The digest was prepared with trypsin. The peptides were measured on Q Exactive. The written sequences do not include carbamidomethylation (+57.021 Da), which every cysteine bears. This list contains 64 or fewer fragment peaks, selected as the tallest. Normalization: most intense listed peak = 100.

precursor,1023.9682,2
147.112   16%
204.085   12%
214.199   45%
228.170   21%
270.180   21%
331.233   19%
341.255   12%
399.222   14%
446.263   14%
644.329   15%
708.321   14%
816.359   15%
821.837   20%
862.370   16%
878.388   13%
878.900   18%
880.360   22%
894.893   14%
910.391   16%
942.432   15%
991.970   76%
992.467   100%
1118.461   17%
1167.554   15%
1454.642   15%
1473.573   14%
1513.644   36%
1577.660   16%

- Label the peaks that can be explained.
  147.112: y1 +K, 331.233: y3 +AL, 446.263: y4 +D, 708.321: y6 +DM[Oxidation], 880.360: y8 +GD, 1118.461: y10 +TH, 1577.660: y14, 910.391: y16^2 +LE, 228.170: b2 +VK, 341.255: b3 +L, 1167.554: b10, 1454.642: b13 +GDD, 862.370: y8-H2O, 1473.573: y13-NH3, 1513.644: y14-CH4SO, 878.388: y16-CH4SO^2, 991.970: p-CH4SO^2, 992.467: p-CH4SO^2 iso1

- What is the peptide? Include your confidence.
  VKLESQEDTHGDDM[Oxidation]DALK
Probability: 99%
Alternatives: nothing close

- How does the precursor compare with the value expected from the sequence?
  Theoretical m/z 1023.9679; mass error +0.3 ppm.

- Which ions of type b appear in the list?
  b2, b3, b10 and b13.

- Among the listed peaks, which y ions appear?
  y1, y3, y4, y6, y8, y10, y14 and y16.